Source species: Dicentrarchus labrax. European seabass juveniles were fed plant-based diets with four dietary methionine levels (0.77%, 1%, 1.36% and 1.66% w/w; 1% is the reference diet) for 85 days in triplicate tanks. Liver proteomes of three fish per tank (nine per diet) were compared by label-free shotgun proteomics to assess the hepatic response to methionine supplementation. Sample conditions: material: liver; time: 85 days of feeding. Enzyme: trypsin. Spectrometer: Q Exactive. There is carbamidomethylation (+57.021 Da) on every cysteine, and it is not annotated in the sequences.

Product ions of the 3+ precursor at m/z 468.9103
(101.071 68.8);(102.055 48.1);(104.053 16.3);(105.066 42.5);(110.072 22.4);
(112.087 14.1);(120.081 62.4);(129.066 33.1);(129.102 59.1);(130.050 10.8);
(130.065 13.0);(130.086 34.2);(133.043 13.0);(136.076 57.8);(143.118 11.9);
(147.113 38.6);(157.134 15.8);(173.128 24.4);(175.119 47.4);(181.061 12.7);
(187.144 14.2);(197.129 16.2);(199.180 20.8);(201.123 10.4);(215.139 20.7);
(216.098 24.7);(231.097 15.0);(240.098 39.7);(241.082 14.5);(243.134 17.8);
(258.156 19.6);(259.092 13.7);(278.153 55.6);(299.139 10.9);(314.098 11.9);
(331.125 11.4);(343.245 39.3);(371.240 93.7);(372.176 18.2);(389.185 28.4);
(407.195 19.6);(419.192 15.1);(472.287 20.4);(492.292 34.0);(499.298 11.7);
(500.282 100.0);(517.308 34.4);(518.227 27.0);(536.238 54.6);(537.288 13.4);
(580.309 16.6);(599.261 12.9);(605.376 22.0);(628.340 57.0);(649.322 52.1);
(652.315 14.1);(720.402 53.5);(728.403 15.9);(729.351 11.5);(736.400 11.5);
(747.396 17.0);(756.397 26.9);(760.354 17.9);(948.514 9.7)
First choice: RTLEQQLEEMK
Match confidence: 99%
Modifications: none
Mass error: +0.9 ppm
Bonds covered: 9 of 10
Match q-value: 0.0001
Protein: Myosin-10 (LOC127356306, A0A8C4I0B1)
Residues: 1566-1576
Protein's organism: Dicentrarchus labrax
Neutral mass: 1403.709 Da
Peak identities:
- 101.071: immonium Q
- 102.055: immonium E
- 104.053: immonium M
- 112.087: immonium R-NH3
- 129.102: y1-H2O
- 130.086: y1-NH3
- 147.113: y1
- 258.156: b2
- 278.153: y2
- 343.245: a3
- 371.240: b3
- 372.176: int. LEE
- 389.185: y3-H2O
- 407.195: y3
- 472.287: a4
- 500.282: b4
- 518.227: y4-H2O
- 536.238: y4
- 628.340: b5
- 649.322: y5
- 728.403: a6
- 756.397: b6
- 760.354: y6-NH3
Likely interfering peptide: SQDLGFIR, charge 2, m/z 468.25; its peaks: y1 175.119, b2 216.098, b3 331.125, y4 492.292, y5 605.376, y6 720.402